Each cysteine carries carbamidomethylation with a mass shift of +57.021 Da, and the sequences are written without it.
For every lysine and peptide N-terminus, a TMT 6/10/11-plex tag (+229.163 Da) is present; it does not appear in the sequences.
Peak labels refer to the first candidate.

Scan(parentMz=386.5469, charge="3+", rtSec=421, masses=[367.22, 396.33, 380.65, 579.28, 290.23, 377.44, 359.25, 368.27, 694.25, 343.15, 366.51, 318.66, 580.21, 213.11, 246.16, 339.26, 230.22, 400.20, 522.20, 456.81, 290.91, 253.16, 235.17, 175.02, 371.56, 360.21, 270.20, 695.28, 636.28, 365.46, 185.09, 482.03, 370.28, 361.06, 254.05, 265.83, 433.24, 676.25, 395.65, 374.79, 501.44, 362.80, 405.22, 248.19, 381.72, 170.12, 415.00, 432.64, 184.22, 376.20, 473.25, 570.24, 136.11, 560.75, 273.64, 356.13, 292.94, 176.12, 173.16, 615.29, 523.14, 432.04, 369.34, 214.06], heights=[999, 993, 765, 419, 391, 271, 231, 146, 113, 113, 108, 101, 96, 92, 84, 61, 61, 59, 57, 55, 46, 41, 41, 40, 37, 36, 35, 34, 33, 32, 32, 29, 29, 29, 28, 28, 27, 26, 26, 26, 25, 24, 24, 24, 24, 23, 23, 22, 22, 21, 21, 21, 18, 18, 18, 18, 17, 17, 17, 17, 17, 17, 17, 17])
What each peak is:
175.02	y1
246.16	y2
359.25	y3
522.20	y4
694.25	y6
396.33	y7(2+)
367.22	b1
636.28	b4
318.66	b4(2+)
400.20	b5(2+)
456.81	b6(2+)
290.23	y5(2+) or b3(2+)
579.28	y5 or b3
380.65	parent-H2O(3+)
360.21	y3 iso1
368.27	b1 iso1
523.14	y4 iso1
695.28	y6 iso1
Best candidate: HPDGYLAR
Probability: 0.99
Modifications: only the fixed ones
Molecular formula: C49[13C]4H81N14[15N]O14
Monoisotopic mass: 1156.6192 Da
Precursor mass error: -0.3 ppm
Explained intensity: 72%
Bonds covered: 6 of 7
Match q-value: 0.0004
Measured neutral mass: 1156.619 Da

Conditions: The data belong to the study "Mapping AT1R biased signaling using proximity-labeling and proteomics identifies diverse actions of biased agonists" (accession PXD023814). Material from Homo sapiens was analysed. Sample details: material: cells (streptavidin-enriched proximity-labeled proteins); genotype: doxycycline-inducible AT1R-APEX overexpression; extract: biotin-streptavidin enrichment; method: TMT multiplexed labeling, Orbitrap. Digested with trypsin. Peptide fragmentation: CID. MS2 resolution: low (0.5 m/z tolerance).